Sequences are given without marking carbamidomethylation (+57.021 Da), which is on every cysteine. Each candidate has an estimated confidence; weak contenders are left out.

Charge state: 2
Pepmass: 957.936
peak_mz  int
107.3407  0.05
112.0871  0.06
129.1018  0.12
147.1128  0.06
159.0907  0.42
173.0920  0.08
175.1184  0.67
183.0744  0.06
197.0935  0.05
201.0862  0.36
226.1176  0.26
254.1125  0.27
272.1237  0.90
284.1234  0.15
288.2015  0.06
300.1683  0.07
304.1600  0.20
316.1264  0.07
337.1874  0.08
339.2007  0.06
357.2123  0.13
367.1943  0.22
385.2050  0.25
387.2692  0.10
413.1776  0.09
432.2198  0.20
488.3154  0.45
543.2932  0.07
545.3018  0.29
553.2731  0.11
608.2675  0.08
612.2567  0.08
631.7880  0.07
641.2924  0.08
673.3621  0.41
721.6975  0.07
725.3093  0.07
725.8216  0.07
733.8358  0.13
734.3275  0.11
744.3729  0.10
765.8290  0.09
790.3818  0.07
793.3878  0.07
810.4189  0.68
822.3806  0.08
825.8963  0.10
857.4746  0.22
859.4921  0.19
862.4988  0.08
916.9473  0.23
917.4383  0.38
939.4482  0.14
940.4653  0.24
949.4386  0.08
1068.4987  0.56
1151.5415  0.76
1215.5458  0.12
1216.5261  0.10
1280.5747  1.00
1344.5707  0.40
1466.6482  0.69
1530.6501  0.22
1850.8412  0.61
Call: EAALWEM[Oxidation]EEHQLQER (99%)
Modified residues: oxidation on M7
Calculated monoisotopic mass: 1913.8578 Da
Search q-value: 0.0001
Measured neutral mass: 1913.857 Da
Order not shown by the fragments: E1-A2
Interpreted peaks: 175.1184 [y1], 304.1600 [y2], 432.2198 [y3], 545.3018 [y4], 673.3621 [y5], 810.4189 [y6], 939.4482 [y7], 1068.4987 [y8], 1215.5458 [y9], 608.2675 [y9(2+)], 1344.5707 [y10], 1530.6501 [y11], 765.8290 [y11(2+)], 822.3806 [y12(2+)], 201.0862 [b2], 272.1237 [b3], 385.2050 [b4], 793.3878 [y6-17], 1151.5415 [y9-64], 1280.5747 [y10-64], 733.8358 [y11-64(2+)], 183.0744 [b2-18], 254.1125 [b3-18], 367.1943 [b4-18], 553.2731 [b5-18], 1466.6482 [b12-17], 173.0920 [a2], 357.2123 [a4], 949.4386 [prec-17(2+)], 300.1683 [internal LW], 316.1264 [internal WE], 112.0871 [R-17 immonium], 159.0907 [W immonium]

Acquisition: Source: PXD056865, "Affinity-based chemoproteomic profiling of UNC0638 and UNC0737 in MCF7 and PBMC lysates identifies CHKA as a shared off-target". In terms of species, the sample is from Homo sapiens. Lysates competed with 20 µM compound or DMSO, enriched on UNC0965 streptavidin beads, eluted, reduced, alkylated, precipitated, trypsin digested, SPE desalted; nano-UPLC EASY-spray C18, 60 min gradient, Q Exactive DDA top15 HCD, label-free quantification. Sample conditions: strain: peripheral blood mononuclear cells; material: whole cell lysate; extract: affinity pull-down on immobilised UNC0965 (biotinylated UNC0638). Proteolysis: trypsin. Acquisition instrument: Q Exactive. Peaks come from MaxQuant's processed lists, in which most multiply charged fragments are given as 1+.